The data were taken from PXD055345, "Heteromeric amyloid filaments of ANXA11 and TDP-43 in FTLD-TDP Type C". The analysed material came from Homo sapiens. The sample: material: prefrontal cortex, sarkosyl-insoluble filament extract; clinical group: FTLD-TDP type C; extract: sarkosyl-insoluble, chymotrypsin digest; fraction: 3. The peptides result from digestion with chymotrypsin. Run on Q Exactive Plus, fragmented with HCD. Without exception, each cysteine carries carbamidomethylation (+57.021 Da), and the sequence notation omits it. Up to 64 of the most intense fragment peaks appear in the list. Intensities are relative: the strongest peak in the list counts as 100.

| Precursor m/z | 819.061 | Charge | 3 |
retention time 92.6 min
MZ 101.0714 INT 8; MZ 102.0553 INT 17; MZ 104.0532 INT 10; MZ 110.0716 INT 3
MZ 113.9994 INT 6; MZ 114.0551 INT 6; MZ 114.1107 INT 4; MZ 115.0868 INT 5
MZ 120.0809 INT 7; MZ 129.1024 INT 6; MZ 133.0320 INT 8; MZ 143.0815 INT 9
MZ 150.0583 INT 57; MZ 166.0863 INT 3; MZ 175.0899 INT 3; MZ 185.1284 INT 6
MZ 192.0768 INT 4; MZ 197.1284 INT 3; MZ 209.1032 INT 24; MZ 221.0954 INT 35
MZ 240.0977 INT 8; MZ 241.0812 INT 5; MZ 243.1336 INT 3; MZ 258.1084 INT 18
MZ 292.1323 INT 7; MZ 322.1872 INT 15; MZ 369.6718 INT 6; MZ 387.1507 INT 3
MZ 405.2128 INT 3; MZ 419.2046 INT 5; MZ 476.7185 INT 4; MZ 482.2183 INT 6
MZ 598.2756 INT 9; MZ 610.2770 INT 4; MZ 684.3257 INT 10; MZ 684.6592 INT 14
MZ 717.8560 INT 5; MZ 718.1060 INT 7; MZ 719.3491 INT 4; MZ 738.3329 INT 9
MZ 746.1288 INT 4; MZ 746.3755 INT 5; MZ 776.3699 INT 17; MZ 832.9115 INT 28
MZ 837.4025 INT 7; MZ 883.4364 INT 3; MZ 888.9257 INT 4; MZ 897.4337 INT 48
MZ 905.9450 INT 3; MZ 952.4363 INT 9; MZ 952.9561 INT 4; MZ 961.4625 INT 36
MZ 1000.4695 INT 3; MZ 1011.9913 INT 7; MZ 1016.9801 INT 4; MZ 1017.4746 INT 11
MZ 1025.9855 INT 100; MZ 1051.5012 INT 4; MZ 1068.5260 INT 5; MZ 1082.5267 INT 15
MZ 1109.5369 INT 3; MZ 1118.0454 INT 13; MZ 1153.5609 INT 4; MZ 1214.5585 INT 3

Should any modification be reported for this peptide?
Nope.

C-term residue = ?
Methionine [M].

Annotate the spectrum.
101.0714 is Imm-Q | 102.0553 is Imm-E | 104.0532 is Imm-M | 110.0716 is Imm-H | 115.0868 is internal AA-CO | 143.0815 is internal AA | 150.0583 is y1 | 185.1284 is internal IA | 209.1032 is b2 | 221.0954 is y2 | 240.0977 is internal EQ-H2O | 243.1336 is internal LE | 258.1084 is internal EQ | 292.1323 is y3 | 322.1872 is b3 | 369.6718 is b6 2+ | 387.1507 is internal EQE | 405.2128 is y4 | 419.2046 is b7 2+ | 476.7185 is b8 2+ | 482.2183 is b4 | 610.2770 is b5 | 719.3491 is b12 2+ | 738.3329 is b6 | 776.3699 is b13 2+ | 832.9115 is b14 2+ | 837.4025 is b7 | 888.9257 is b15-NH3 2+ | 897.4337 is b15 2+ | 952.4363 is b8 | 952.9561 is b16-NH3 2+ | 961.4625 is b16 2+ | 1000.4695 is y9-H2O | 1016.9801 is b17-H2O 2+ | 1017.4746 is b17-NH3 2+ | 1025.9855 is b17 2+ | 1051.5012 is b9 | 1082.5267 is b18 2+ | 1109.5369 is b19-NH3 2+ | 1118.0454 is b19 2+ | 1153.5609 is b20 2+

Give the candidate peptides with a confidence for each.
AHLCQQVDVTRENLEQEIAAM 0.99